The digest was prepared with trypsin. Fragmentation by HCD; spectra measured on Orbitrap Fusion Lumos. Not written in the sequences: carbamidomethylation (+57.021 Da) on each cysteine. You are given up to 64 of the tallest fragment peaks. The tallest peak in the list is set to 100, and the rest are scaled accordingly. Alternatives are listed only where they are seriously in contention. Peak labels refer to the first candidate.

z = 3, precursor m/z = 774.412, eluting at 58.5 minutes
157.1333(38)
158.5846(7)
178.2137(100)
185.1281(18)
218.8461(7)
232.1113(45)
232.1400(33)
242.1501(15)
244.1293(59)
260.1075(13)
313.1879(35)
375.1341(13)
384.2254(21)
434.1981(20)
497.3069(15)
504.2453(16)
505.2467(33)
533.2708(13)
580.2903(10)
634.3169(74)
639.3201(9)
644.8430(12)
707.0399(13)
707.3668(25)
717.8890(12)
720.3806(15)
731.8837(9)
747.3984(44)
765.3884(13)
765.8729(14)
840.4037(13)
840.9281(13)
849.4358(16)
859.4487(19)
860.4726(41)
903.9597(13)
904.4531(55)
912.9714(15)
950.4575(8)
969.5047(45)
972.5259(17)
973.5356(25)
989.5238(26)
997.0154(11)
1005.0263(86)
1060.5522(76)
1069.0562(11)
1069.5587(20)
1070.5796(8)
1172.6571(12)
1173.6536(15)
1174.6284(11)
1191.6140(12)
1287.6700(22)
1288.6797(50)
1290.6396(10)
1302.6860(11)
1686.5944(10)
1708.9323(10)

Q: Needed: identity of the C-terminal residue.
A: Residue: arginine (R).

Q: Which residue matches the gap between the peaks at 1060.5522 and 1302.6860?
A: Difference 242.1338, in line with lysine (K) with a diglycine remnant of ubiquitin (residue mass 242.1379).

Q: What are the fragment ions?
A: 157.13 -> a(2), 185.13 -> b(2), 232.14 -> y(2), 242.15 -> LQ internal, 313.19 -> b(3), 384.23 -> b(4), 434.20 -> y(4), 497.31 -> b(5), 533.27 -> y(5), 634.32 -> y(6), 720.38 -> y(12)++, 747.40 -> y(7), 860.47 -> y(8), 903.96 -> y(15)-H2O++, 904.45 -> y(15)-NH3++, 912.97 -> y(15)++, 969.50 -> y(16)++, 989.52 -> y(9), 1005.03 -> y(17)++, 1060.55 -> y(10), 1069.06 -> y(18)++, 1069.56 -> y(18)++ isotope, 1302.69 -> y(11)

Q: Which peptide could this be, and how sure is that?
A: {"ALQALQQEHK[GG]AEIITVSDGR": 0.99}

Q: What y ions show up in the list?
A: y2, y4, y5, y6, y7, y8, y9, y10, y11, y12, y15, y16, y17 and y18.

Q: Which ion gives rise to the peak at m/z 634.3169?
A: The m/z 634.3169 peak is y(6), meaning the last 6 residues (TVSDGR), charge 1+.

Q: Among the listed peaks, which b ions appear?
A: b2, b3, b4 and b5.

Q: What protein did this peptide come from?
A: Vacuolar protein-sorting-associated protein 25 (VPS25, Q9BRG1), residues 152 to 171.